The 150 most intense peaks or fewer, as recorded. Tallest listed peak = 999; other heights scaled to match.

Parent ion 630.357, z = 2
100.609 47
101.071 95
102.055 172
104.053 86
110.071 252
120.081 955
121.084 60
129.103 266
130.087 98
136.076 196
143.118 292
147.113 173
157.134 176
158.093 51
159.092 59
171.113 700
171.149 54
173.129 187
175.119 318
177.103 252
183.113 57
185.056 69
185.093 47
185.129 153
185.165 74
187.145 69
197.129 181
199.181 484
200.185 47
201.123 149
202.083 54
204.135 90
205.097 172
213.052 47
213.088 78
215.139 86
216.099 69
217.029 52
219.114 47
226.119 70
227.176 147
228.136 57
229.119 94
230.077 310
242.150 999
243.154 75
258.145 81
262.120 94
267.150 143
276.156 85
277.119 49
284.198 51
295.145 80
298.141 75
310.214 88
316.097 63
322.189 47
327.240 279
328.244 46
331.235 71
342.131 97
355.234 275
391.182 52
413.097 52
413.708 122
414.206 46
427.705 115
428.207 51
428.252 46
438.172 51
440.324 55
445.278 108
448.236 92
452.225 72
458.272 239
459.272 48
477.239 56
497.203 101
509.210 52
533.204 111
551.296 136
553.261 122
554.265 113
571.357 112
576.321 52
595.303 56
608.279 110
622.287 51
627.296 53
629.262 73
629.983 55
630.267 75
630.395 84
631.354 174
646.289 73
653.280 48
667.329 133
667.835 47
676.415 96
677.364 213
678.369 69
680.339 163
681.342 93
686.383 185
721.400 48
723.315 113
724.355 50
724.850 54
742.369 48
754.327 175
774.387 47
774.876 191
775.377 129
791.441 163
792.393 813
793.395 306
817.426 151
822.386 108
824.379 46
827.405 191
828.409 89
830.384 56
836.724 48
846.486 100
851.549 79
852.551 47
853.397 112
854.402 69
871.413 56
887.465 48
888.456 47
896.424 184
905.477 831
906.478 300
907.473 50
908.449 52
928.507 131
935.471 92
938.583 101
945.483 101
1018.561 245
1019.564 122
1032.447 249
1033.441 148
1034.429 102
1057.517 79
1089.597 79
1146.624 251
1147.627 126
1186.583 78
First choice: LGALLDTMNALK
Confidence in the match: firm, 99%
Mods: none; Monoisotopic mass: 1258.6955 Da; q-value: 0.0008; Residues whose order the peaks leave open: A10-L11
Labelled peaks:
147.113,y(1)+
331.235,y(3)+
445.278,y(4)+
576.321,y(5)+
677.364,y(6)+
792.393,y(7)+
905.477,y(8)+
1018.561,y(9)+
1089.597,y(10)+
1146.624,y(11)+
171.113,b(2)+
242.150,b(3)+
355.234,b(4)+
129.103,y(1)-H2O+
130.087,y(1)-NH3+
428.252,y(4)-NH3+
774.387,y(7)-H2O+
887.465,y(8)-H2O+
888.456,y(8)-NH3+
143.118,a(2)+
327.240,a(4)+
104.053,imm(M)
243.154,b(3)+ M+1
328.244,a(4)+ M+1
678.369,y(6)+ M+1
793.395,y(7)+ M+1
906.478,y(8)+ M+1
1019.564,y(9)+ M+1
1147.627,y(11)+ M+1

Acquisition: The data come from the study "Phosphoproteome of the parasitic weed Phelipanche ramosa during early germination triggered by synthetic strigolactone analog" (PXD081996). Sample conditions: organism: Phelipanche ramosa; material: seeds. Digestion of the proteins employed trypsin. MS/MS on Orbitrap Exploris 240, fragmentation by HCD.